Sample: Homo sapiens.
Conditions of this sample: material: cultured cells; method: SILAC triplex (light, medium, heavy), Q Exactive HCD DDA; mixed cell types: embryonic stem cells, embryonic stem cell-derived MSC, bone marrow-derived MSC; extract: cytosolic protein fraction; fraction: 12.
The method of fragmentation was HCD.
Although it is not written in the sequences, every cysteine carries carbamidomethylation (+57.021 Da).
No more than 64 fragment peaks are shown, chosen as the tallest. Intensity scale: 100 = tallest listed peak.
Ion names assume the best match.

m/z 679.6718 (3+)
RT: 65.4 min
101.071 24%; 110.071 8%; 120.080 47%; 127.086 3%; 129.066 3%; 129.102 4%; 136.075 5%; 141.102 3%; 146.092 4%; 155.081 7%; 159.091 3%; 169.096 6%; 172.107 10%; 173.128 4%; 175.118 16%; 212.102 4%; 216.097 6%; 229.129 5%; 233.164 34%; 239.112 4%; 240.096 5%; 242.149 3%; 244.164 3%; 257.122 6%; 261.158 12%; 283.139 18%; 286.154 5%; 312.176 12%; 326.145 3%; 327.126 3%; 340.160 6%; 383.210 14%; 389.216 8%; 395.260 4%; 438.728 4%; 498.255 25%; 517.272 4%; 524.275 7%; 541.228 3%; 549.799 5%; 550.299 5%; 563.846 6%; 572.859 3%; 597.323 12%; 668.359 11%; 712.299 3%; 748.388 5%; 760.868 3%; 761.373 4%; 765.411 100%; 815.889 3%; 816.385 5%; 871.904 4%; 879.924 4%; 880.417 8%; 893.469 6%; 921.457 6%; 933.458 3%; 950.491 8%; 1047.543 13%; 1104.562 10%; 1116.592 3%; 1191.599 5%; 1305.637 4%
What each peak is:
y1: 175.118
y2: 312.176
y3: 498.255
y4: 597.323
y5: 668.359
y6: 765.411
y6++: 383.210
y7: 893.469
y8: 950.491
y9: 1047.543
y9++: 524.275
y10: 1104.562
y11: 1191.599
y12: 1305.637
y14++: 760.868
b2: 261.158
b3: 389.216
b4: 517.272
y6-NH3: 748.388
y7-NH3++: 438.728
y15-H2O++: 815.889
y15-NH3++: 816.385
y16-H2O++: 879.924
y16-NH3++: 880.417
a2: 233.164
internal GP-CO: 127.086
internal PA-CO: 141.102
internal GP: 155.081
internal PA: 169.096
internal GPG: 212.102
internal QS: 216.097
internal QQ-CO: 229.129
internal LQ: 242.149
internal QQ: 257.122
internal PGQ: 283.139
internal VW: 286.154
internal GPGQ: 340.160
internal PGQPAV: 550.299
imm(Q): 101.071
imm(H): 110.071
imm(F): 120.080
imm(W): 159.091
y14++ iso1: 761.373
Suggested sequence: FLQQSQNSGPGQPAVWHR
Match confidence: 0.99
Competing matches: -
Mods: none
Error: -2.0 ppm
Matched intensity: 85%
Protein match: 26S proteasome non-ATPase regulatory subunit 13 (PSMD13, Q9UNM6)
Taxon: Homo sapiens
Precursor neutral mass: 2035.994 Da
Stretches of unproven order: F1-L2, S5-Q6